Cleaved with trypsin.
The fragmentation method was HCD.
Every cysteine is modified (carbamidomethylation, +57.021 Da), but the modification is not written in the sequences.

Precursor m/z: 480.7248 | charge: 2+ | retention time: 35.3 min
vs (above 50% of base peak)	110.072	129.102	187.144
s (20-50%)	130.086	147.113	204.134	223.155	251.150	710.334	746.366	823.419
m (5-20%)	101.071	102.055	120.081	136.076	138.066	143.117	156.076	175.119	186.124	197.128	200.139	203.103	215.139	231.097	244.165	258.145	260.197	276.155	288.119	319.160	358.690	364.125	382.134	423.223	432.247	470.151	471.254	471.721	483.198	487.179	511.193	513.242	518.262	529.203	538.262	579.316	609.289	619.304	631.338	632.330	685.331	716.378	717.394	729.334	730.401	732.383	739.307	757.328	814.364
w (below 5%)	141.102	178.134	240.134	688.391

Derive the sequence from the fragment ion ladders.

For precursor m/z 480.7248 and charge 2+: neutral mass 959.435 Da.

Take water plus a proton (19.018) as the start and read the y series from the C-terminus:
y1 147.113: +128.095 = K
y2 204.134: +57.021 = G
y3 319.160: +115.026 = D
y4 432.247: +113.087 = L/I
y5 579.316: +147.069 = F
y6 716.378: +137.062 = H
Remainder from the last y ion to MH+: 244.06 = tentatively D + E, order unknown

Start at 1.007 (a proton) and follow the b series from the N-terminus:
b 382.134: +381.127 = an open gap
b 529.203: +147.069 = F
b 757.328: +228.125 = tentatively D + L/I, or E + V, order unknown
Taking water and the last b ion from MH+ leaves 185.10 = tentatively G + K, order unknown

That gives [244.06 Da]HFLDGK; these steps do not settle the rest. Each L may be isoleucine.

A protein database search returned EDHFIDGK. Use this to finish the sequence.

Gap 244.06 -> ED (244.070)
The whole peptide comes to 959.435 Da, against 959.435 measured.

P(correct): 99%
Identified fragments:
* 102.055 = a1
* 110.072 = immonium H
* 120.081 = immonium F
* 129.102 = y1-H2O
* 130.086 = y1-NH3
* 147.113 = y1
* 186.124 = y2-H2O
* 204.134 = y2
* 319.160 = y3
* 358.690 = y6^2
* 364.125 = b3-H2O
* 382.134 = b3
* 432.247 = y4
* 471.721 = precursor-H2O^2
* 511.193 = b4-H2O
* 513.242 = int(DHFI)
* 529.203 = b4
* 579.316 = y5
* 716.378 = y6
* 739.307 = b6-H2O
* 757.328 = b6
* 814.364 = y7-NH3
Apparently also in the isolation window: HLTGEFEK, charge 2, m/z 480.74; its peaks: b2 251.150, y2 276.155, y3 423.223, b5 538.262, y5 609.289, b6 685.331, y6 710.334, y7 823.419